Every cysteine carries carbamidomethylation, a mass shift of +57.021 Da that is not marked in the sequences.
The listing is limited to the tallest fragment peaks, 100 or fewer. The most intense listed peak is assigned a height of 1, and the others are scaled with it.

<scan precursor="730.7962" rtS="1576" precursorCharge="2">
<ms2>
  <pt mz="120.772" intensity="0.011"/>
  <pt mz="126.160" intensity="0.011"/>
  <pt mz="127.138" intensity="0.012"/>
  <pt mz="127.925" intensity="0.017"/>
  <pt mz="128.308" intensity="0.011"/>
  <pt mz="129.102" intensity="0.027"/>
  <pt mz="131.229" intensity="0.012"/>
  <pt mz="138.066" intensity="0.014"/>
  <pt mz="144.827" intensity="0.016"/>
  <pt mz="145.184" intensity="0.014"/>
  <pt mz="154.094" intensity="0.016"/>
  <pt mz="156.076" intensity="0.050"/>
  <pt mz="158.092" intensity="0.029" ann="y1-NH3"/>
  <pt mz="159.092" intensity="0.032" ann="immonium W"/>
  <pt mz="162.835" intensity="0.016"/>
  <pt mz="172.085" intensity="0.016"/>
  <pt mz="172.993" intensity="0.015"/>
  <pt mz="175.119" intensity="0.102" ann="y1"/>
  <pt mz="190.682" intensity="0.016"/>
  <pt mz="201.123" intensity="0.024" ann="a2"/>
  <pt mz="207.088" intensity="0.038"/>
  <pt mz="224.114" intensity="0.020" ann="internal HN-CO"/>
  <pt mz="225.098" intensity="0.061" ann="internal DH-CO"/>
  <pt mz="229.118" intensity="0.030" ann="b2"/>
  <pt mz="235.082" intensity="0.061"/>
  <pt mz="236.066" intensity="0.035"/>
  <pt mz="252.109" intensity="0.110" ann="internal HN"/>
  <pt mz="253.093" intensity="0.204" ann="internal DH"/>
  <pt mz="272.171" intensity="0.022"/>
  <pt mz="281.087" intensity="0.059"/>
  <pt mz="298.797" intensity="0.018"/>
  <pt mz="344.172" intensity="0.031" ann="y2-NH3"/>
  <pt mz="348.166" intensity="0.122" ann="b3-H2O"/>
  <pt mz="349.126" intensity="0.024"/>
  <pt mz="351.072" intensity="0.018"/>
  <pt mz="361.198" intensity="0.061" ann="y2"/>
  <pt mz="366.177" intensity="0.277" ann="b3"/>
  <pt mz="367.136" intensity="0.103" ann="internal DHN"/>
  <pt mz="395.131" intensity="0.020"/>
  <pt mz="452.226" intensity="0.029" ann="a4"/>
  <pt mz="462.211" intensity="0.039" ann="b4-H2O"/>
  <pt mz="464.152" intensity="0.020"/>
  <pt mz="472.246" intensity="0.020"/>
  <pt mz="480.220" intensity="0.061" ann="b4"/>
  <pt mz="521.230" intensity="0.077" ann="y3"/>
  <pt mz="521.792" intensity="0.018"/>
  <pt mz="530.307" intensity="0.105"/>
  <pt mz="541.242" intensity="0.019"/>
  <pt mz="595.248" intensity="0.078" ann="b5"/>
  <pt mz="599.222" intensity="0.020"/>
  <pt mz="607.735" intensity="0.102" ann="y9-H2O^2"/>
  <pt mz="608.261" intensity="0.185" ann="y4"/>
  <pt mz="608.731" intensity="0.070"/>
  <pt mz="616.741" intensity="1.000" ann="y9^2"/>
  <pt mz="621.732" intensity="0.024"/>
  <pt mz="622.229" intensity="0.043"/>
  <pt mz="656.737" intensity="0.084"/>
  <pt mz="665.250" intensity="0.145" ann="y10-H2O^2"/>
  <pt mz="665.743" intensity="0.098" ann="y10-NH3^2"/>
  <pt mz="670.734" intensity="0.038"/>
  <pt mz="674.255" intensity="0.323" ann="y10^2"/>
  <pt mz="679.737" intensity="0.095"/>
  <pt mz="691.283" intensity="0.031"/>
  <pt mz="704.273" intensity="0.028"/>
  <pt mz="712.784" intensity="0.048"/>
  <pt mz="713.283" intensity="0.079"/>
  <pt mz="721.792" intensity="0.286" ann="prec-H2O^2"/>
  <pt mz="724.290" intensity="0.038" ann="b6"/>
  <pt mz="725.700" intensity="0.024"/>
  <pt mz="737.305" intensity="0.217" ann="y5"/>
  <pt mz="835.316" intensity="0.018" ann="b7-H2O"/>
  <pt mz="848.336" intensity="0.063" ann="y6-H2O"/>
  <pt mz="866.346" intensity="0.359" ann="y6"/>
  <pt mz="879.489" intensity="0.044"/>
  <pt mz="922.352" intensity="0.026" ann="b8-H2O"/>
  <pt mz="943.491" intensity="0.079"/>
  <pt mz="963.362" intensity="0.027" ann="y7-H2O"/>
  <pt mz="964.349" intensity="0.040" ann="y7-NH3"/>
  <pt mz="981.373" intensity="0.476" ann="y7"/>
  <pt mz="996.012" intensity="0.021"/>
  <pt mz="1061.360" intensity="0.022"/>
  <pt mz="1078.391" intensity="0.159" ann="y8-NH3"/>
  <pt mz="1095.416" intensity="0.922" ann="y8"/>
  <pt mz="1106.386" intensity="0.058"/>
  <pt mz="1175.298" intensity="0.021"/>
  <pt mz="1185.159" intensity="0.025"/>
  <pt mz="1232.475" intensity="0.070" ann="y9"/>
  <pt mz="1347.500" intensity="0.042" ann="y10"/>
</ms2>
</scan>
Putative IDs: {"IDHNDEESCWR": 0.99}
Modified residues: only the fixed ones
Precursor mass error: -0.5 ppm
Share of listed intensity explained: 79%
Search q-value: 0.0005
Precursor neutral mass: 1459.578 Da
Stretches of unproven order: none

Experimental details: Digestion of the proteins employed trypsin. The spectra were recorded on Orbitrap Fusion.